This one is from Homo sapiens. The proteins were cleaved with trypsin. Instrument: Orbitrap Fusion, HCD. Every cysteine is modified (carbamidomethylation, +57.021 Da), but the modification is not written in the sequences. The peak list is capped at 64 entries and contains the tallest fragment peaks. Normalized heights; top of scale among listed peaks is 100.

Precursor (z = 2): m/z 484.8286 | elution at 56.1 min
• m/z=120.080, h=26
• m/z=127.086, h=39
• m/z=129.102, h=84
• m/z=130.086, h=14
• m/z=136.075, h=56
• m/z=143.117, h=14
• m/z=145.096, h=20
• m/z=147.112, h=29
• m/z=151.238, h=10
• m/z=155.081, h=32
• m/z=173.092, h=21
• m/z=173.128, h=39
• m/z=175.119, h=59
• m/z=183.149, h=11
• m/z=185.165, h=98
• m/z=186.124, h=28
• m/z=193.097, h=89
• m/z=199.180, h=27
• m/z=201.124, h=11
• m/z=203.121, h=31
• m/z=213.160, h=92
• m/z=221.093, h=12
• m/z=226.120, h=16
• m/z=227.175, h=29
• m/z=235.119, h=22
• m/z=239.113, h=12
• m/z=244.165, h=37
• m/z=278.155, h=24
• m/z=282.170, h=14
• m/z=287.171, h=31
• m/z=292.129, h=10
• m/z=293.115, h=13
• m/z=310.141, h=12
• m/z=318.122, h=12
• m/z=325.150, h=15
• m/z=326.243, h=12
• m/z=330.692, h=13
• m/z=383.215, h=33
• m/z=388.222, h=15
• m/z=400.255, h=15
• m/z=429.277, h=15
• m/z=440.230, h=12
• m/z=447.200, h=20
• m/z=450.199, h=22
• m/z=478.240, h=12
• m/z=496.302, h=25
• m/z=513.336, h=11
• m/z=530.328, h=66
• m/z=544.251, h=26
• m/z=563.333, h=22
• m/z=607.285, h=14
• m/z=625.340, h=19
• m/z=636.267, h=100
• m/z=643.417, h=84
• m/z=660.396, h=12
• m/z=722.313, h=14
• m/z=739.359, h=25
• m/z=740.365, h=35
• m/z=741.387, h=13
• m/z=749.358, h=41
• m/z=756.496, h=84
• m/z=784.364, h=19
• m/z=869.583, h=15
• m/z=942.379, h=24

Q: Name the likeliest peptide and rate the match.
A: VLLLTGKPK, 99%

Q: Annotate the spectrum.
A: {"a2+": 185.165, "b2+": 213.160, "y7+": 756.496, "y1-H2O+": 129.102, "y6+": 643.417, "y5+": 530.328, "y2+": 244.165, "internal TGK": 287.171, "y1+": 147.112, "internal LTGK": 400.255, "y8+": 869.583, "y4+": 429.277, "y1-NH3+": 130.086, "b3+": 326.243}

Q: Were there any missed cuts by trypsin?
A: No.

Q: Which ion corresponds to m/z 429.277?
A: That peak, m/z 429.277, is y4+: the last 4 residues (GKPK), charge 1+.